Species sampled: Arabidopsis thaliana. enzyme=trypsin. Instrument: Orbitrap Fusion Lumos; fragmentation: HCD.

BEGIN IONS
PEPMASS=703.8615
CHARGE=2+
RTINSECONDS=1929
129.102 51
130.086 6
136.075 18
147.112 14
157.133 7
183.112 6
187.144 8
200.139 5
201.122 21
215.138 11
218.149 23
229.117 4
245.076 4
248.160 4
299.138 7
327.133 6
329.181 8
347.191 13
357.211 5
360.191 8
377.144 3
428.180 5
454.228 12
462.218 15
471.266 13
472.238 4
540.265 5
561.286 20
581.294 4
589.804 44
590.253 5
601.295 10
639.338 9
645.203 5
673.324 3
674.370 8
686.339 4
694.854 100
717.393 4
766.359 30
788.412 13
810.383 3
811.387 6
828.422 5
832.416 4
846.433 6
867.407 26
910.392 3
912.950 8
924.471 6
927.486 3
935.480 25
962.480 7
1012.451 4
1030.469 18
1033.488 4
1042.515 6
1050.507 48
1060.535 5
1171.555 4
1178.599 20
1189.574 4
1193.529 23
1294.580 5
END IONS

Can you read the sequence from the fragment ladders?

The precursor ion (m/z 703.8615, charge 2+) has a neutral mass of 1405.708 Da.

With water plus a proton (19.018) as the starting point, the y ladder from the C-terminus reads:
y1 147.112: +128.094 = K
y2 218.149: +71.037 = A
y3 347.191: +129.042 = E
y4 462.218: +115.027 = D
y5 561.286: +99.068 = V
y6 674.370: +113.084 = L/I
y7 788.412: +114.042 = N
y8 935.480: +147.068 = F
y9 1050.507: +115.027 = D
y10 1178.599: +128.092 = K
How far from the last y ion to MH+? 228.12 = perhaps D + L/I, or E + V (order unknown)

Starting from a proton (1.007), the b series reads from the N-terminus:
b2 229.117: +228.110 = perhaps D + L/I, or E + V, or M + P (order unknown)
b3 357.211: +128.094 = K
b4 472.238: +115.027 = D
b? 846.433: +374.195 = residues left unassigned
b? 1060.535: +214.102 = perhaps D + V (order unknown)
b? 1189.574: +129.039 = E
MH+ minus water minus the last b ion: 199.13 = perhaps A + K (order unknown)

Sequence with mass gaps: {228.110}KDFNLVDEAK. Any L could be I.

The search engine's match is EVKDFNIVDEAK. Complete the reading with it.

EV weighs 228.111, for the gap of 228.110.
Total: 1405.709 Da calculated, 1405.708 Da from the precursor.

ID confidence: 0.99
Peaks accounted for:
  129.10 y1-H2O
  130.09 y1-NH3
  147.11 y1
  200.14 y2-H2O
  201.12 a2
  218.15 y2
  229.12 b2
  245.08 DE internal
  329.18 y3-H2O
  347.19 y3
  357.21 b3
  377.14 DFN internal
  454.23 b4-H2O
  462.22 y4
  472.24 b4
  561.29 y5
  581.29 y10-NH3^2
  589.80 y10^2
  601.30 b5-H2O
  639.34 y11^2
  674.37 y6
  694.85 precursor-H2O^2
  788.41 y7
  828.42 b7-H2O
  846.43 b7
  927.49 b8-H2O
  935.48 y8
  1033.49 y9-NH3
  1042.52 b9-H2O
  1050.51 y9
  1060.54 b9
  1171.56 b10-H2O
  1178.60 y10
  1189.57 b10
Likely co-fragmented peptide: LTYYTPEYETK, 2+, precursor 704.34. Ions: b2 215.14, y2 248.16, y4 540.27, y6 766.36, y7 867.41, y8 1030.47, y9 1193.53, y10 1294.58